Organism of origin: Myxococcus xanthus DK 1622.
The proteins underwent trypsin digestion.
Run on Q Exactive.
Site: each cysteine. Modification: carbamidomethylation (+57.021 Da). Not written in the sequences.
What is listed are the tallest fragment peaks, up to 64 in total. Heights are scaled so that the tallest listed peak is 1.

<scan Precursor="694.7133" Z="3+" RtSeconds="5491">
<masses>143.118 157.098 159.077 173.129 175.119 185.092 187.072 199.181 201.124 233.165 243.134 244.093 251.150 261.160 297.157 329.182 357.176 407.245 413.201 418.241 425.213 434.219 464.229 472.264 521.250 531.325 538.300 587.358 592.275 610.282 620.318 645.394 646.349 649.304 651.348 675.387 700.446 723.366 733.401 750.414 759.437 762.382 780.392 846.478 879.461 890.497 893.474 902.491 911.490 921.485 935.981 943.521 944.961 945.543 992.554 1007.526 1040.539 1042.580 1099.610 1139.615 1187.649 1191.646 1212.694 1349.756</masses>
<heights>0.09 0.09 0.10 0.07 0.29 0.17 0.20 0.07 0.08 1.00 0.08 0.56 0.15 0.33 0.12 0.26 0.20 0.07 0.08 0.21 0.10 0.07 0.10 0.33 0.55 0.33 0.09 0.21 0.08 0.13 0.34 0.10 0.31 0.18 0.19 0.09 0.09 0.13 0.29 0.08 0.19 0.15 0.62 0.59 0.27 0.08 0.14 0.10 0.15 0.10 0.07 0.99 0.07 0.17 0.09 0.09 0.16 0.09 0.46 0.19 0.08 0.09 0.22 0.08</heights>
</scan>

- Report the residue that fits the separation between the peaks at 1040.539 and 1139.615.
  Gap of 99.076 observed, consistent with residue mass 99.068 for valine (V).

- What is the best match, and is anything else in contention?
  FLETELHLGVPSLDLTAAR
Confidence in the match: 0.99
Lower-ranked matches: none found

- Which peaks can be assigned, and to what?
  [(157.098, "int GV"), (173.129, "int SL-CO"), (175.119, "y1"), (185.092, "int PS"), (201.124, "int SL"), (233.165, "a2"), (243.134, "int LE"), (251.150, "int LH"), (261.160, "b2"), (413.201, "int PSLD"), (418.241, "y4"), (472.264, "y9 2+"), (531.325, "y5"), (646.349, "y6"), (675.387, "y13 2+"), (759.437, "y7"), (902.491, "y17-H2O 2+"), (911.490, "y17 2+"), (943.521, "y9"), (1040.539, "b9"), (1042.580, "y10"), (1099.610, "y11"), (1139.615, "b10"), (1212.694, "y12"), (1349.756, "y13")]
Probably mixed in: AGLIHGLSVTGANIEESLFR/3 at m/z 695.38, with y5 651.348, y6 780.392, y7 893.474, b13 1191.646